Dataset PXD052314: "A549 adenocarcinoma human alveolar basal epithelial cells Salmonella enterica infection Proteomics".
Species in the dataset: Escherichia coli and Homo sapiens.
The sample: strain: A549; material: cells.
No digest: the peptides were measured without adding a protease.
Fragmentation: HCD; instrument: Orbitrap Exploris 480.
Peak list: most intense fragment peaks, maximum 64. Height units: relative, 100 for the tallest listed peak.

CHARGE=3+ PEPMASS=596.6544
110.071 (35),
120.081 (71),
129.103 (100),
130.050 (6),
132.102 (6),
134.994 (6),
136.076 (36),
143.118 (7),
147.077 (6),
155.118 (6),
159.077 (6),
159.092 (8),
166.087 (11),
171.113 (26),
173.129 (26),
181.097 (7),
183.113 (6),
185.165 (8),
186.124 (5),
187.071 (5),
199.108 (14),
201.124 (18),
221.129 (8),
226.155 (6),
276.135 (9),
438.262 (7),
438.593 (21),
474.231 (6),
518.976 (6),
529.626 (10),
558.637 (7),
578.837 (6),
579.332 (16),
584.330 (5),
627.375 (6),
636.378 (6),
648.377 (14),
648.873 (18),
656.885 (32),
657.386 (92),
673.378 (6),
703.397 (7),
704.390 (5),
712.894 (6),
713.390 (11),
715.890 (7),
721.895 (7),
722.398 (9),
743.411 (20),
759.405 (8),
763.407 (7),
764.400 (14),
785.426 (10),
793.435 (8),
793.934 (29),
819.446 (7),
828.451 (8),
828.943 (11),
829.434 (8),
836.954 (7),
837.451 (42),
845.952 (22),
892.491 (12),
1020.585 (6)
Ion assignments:
ion	m/z
y1	166.087
y7	764.400
y8	892.491
y9	1020.585
y10 2+	584.330
y12 2+	721.895
y14 2+	845.952
b2	199.108
b4	474.231
y12-H2O 2+	712.894
y14-H2O 2+	836.954
b2-H2O	181.097
a2	171.113
immonium F	120.081
y12 2+ iso1	722.398
Assignment: PTFQFFKKGQKVGEF (firm)
Modifications: none
Formula: C87H126N20O21
Intensity explained: 23%
Bonds covered: 9 of 14
Order not shown by the fragments: G9-E14